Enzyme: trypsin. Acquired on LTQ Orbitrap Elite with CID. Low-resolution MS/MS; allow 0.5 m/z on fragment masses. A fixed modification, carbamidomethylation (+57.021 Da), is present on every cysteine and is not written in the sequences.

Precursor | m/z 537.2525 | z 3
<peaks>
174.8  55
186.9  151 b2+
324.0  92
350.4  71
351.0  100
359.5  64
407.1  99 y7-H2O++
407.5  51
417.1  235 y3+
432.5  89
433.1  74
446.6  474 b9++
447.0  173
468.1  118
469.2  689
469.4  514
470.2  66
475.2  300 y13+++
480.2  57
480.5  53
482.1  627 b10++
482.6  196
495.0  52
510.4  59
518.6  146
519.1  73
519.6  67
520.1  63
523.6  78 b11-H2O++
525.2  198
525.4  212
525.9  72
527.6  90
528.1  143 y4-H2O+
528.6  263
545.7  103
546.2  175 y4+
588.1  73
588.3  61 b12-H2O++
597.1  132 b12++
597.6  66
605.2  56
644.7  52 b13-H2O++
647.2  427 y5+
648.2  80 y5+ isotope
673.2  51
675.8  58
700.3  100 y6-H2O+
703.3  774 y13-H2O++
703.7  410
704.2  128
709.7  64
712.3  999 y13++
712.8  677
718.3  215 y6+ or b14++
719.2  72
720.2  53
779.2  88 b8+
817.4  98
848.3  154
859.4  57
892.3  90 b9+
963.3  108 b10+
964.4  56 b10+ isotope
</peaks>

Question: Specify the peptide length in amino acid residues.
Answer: 15 residues.

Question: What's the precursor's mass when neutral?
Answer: 1608.736 Da, i.e. (m/z − 1.00728) × 3.

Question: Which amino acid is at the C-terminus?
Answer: R, that is, arginine.

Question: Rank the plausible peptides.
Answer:
#1 GEPEHGGDIATELER, probability 0.99

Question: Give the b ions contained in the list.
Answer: b2, b8, b9, b10 and b12.